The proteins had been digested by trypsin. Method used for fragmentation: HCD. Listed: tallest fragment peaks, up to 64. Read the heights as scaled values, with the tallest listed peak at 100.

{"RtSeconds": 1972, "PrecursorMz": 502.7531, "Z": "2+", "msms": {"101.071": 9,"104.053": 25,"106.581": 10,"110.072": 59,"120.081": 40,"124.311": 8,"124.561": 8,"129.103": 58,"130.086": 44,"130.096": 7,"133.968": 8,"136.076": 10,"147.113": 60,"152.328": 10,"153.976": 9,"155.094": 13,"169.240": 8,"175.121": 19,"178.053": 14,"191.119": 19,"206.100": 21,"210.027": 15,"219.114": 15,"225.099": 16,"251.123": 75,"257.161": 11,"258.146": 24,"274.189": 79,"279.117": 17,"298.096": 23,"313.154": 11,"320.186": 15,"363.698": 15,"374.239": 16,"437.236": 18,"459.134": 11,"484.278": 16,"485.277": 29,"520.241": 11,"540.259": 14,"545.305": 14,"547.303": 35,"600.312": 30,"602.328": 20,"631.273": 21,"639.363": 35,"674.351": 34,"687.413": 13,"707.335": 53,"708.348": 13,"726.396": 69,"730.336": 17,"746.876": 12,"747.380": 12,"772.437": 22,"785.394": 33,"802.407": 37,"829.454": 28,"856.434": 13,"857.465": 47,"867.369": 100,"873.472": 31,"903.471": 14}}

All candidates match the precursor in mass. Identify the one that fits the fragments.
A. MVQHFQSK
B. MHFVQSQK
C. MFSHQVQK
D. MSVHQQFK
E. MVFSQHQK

Chosen: C (MFSHQVQK).

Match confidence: 99%
Peaks accounted for: imm. Q at 101.071, imm. M at 104.053, imm. H at 110.072, imm. F at 120.081, y1-H2O at 129.103, y1-NH3 at 130.086, y1 at 147.113, a2 at 251.123, y2-H2O at 257.161, y2-NH3 at 258.146, b2 at 279.117, y5^2 at 320.186, y6^2 at 363.698, y3 at 374.239, y7^2 at 437.236, y4-NH3 at 485.277, b5 at 631.273, y5 at 639.363, y6 at 726.396, b6 at 730.336, y7-NH3 at 856.434, y7 at 873.472